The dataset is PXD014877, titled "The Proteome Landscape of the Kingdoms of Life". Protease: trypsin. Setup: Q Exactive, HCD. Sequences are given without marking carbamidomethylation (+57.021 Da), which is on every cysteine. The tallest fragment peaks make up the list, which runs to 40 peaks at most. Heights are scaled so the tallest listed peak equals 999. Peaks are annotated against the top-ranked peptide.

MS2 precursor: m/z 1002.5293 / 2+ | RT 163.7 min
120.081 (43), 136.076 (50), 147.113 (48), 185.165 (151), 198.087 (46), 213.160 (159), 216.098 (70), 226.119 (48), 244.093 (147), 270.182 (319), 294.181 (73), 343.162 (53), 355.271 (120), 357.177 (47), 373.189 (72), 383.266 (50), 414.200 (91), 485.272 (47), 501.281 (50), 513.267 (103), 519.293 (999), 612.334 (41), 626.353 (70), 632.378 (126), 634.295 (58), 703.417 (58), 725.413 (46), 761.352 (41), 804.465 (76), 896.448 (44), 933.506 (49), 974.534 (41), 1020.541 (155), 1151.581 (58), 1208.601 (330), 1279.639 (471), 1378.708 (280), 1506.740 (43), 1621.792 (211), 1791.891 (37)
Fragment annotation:
mz,ion
147.113,y1 +K
294.181,y2 +F
519.293,y5 +PGA
632.378,y6 +L
703.417,y7 +A
804.465,y8 +T
933.506,y9 +E
1020.541,y10 +S
1151.581,y11 +M
1208.601,y12 +G
1279.639,y13 +A
1378.708,y14 +V
1621.792,y16 +DQ
1791.891,y18 +GL
896.448,y18(2+)
213.160,b2 +IV
270.182,b3 +G
383.266,b4 +L
626.353,b6 +DQ
725.413,b7 +V
185.165,a2
355.271,a4
216.098,internal-DQ-CO
226.119,internal-PGA
244.093,internal-DQ
343.162,internal-DQV
357.177,internal-LDQ
373.189,internal-PGAF
414.200,internal-GLDQ
120.081,imm. F
Best hit: IVGLDQVAGMSETALPGAFK
ID confidence: 99%
Could also be: nothing close
PTMs: none; Molecular formula: C89H146N22O28S; Share of listed intensity explained: 90%; Protein's organism: Gallus gallus; Residues whose order the peaks leave open: I1-V2, D5-Q6, P16-A18